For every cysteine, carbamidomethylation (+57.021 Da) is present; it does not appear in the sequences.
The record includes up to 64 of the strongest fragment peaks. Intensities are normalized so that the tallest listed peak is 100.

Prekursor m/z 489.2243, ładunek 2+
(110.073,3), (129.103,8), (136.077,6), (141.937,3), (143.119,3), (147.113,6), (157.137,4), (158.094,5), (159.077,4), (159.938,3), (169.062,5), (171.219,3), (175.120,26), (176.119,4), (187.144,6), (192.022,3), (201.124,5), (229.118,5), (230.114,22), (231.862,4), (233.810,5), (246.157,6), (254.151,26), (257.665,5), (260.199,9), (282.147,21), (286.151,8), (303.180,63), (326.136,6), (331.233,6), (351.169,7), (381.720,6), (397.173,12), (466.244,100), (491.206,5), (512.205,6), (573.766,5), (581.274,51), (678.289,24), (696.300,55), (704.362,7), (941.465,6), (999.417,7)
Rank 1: (-17.03)-QGLDDYGAR - 0.99
Formula: C41H60N12O16 | Mass error: +9.2 ppm | Cleavages seen: 7 of 8 | Species: Homo sapiens | Observed mass: 976.434 Da | Stretches of unproven order: Q1-G2
Peak identities: 175.120 (y1) | 246.157 (y2) | 303.180 (y3) | 466.244 (y4) | 581.274 (y5) | 696.300 (y6) | 169.062 (b2) | 282.147 (b3) | 397.173 (b4) | 512.205 (b5) | 158.094 (y1-NH3) | 286.151 (y3-NH3) | 678.289 (y6-H2O) | 254.151 (a3) | 201.124 (internal LD-CO) | 229.118 (internal LD) | 136.077 (imm. Y)

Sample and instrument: Source species: Homo sapiens. Fragmentation mode: HCD.